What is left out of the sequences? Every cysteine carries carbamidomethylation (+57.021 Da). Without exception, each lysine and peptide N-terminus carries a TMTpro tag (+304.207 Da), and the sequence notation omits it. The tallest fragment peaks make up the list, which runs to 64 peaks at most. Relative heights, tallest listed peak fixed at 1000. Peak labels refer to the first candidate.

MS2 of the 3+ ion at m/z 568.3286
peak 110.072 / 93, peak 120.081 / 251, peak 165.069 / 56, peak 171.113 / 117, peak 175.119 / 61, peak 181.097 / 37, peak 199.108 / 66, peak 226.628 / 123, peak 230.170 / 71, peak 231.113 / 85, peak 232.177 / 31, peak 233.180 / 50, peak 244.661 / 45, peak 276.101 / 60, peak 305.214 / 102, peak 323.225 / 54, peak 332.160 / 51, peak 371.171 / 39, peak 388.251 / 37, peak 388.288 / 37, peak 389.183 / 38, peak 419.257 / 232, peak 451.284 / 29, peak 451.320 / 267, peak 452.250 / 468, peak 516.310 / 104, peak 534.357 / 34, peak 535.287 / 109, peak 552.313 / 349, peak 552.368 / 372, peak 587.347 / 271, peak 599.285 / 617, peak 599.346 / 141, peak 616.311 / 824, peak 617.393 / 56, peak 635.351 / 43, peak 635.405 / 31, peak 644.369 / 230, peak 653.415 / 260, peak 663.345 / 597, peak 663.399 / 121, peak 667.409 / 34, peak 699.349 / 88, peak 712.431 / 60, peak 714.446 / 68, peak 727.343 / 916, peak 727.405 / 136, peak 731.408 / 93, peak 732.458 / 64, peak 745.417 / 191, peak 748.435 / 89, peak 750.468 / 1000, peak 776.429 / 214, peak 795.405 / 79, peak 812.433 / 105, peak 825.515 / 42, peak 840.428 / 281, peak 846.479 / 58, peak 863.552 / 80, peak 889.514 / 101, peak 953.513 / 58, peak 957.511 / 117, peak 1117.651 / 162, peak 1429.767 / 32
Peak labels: y1 +K at 451.32, y2 +T at 552.37, y3 +T at 653.42, y4 +P at 750.47, y5 +L at 863.55, b1 +M[Oxidation] at 452.25, b2 +M[Oxidation] at 599.29, b3 +Q at 727.34, b4 +I at 840.43, b5 +L at 953.51, y2-H2O at 534.36, y3-H2O at 635.41, y4-H2O at 732.46, b2-CH4SO at 535.29, b3-CH4SO at 663.35, b4-CH4SO at 776.43, b5-CH4SO at 889.51, a3 at 699.35, a4 at 812.43, int(PT-CO) at 171.11, int(PT-H2O) at 181.10, int(PT) at 199.11, int(M[Oxidation]Q) at 276.10, int(M[Oxidation]QI) at 389.18, tag ion at 305.21
Sequence: M[Oxidation]M[Oxidation]QILPTTK (0.99)
Backbone bonds with an ion: 8 of 8
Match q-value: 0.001
Observed mass: 1701.964 Da
Order taken from the database: none

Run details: The sample material stems from Python bivittatus. The peptides result from digestion with trypsin. The instrument used was Q Exactive HF-X. Charge deconvolution was applied to those fragments whose charge was readable.